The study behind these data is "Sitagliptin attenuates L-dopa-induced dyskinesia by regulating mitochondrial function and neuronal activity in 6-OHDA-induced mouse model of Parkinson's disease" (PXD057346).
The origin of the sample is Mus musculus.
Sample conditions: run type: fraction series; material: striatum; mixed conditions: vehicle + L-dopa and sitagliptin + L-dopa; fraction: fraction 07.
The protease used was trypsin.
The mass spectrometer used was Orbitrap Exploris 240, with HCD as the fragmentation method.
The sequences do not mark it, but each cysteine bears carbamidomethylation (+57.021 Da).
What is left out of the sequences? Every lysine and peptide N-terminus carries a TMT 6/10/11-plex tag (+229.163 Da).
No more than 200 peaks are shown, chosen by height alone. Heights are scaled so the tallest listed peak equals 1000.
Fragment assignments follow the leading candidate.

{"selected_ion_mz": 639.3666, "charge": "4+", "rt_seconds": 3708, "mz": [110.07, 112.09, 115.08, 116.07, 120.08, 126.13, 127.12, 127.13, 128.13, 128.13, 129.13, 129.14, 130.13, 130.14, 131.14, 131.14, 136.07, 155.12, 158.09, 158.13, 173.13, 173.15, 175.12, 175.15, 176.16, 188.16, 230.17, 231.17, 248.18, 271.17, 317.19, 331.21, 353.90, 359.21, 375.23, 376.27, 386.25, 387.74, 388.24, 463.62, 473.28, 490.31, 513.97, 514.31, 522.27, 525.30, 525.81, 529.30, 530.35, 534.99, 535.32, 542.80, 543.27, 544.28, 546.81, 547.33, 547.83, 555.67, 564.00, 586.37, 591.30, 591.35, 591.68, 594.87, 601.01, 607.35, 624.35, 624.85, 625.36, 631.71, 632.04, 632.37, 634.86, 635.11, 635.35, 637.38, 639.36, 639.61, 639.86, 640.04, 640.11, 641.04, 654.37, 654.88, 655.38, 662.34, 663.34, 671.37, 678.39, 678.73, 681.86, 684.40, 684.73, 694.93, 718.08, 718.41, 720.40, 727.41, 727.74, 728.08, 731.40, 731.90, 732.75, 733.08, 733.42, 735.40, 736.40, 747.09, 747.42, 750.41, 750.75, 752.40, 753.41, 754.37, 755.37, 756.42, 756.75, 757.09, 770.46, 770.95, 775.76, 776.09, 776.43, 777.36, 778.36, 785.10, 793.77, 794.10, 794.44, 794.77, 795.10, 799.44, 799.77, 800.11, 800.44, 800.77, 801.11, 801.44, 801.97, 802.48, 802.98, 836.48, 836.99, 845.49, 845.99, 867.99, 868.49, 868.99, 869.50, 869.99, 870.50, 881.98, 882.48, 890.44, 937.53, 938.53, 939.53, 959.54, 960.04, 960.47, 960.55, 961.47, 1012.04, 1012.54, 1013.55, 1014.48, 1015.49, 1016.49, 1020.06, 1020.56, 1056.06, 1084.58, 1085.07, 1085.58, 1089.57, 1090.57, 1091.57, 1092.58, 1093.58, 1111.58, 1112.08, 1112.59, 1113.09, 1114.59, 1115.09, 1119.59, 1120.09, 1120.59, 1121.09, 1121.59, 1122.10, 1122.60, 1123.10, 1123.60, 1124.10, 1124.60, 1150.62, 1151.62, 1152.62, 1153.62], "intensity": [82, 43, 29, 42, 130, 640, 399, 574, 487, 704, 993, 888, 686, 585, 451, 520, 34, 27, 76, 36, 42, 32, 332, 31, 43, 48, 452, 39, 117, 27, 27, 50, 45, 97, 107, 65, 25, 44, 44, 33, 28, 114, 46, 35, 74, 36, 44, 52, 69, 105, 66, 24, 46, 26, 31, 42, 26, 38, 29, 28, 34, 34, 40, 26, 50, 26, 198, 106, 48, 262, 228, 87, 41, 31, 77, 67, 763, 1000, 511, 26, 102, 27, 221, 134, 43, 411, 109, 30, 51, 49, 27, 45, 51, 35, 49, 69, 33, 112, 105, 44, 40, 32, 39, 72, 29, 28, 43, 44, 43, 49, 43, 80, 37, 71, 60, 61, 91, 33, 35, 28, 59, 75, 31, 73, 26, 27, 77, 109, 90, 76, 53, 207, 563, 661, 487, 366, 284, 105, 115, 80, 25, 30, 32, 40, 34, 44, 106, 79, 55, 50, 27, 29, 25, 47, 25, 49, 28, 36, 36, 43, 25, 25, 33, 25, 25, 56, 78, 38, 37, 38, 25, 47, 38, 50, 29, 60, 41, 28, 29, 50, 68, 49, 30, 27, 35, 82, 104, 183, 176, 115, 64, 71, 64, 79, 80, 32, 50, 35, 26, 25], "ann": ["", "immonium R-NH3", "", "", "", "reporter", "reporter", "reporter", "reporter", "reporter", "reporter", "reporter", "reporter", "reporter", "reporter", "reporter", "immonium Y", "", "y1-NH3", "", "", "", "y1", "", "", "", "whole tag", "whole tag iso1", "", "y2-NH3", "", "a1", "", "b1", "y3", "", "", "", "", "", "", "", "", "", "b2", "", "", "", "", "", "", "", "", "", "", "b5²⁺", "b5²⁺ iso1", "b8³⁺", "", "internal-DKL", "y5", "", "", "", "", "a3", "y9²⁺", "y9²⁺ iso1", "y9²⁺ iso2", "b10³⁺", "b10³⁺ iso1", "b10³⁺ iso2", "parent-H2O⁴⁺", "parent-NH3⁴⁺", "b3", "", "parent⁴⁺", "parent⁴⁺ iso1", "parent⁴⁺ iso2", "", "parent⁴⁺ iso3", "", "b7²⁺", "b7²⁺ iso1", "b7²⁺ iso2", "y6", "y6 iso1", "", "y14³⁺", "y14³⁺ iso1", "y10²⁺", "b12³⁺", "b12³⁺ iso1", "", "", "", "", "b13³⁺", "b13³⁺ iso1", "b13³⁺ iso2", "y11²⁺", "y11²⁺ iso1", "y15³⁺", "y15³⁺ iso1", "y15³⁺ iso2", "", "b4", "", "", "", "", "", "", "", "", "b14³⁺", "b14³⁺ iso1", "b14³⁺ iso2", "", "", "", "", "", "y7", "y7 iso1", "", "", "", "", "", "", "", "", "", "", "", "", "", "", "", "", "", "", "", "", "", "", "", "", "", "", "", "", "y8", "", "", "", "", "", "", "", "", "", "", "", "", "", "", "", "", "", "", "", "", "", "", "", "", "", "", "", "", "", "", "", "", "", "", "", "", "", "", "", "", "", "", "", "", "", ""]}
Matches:
1. EYLTKVDKLDASESLR (confidence 99%)
Molecular formula: C105[13C]12H195N24[15N]3O35
Precursor error: -9.8 ppm